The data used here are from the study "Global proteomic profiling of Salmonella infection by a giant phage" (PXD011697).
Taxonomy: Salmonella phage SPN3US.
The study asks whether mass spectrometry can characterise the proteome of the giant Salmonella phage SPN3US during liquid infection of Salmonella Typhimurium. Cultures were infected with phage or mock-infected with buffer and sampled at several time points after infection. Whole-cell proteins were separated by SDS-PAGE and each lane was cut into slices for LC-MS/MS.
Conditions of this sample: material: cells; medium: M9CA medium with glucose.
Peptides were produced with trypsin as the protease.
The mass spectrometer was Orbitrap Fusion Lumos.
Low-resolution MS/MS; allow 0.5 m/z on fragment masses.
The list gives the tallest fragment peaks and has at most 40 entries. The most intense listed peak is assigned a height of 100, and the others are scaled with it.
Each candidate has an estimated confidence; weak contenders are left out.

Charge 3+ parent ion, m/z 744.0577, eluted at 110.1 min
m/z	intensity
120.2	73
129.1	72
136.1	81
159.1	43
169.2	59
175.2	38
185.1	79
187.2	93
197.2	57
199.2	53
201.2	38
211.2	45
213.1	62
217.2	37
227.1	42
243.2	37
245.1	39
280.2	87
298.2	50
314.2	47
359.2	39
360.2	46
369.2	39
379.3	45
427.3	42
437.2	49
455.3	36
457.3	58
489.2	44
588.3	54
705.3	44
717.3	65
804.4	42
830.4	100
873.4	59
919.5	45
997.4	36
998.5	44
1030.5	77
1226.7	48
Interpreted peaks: no assignments
Best hit: no confident match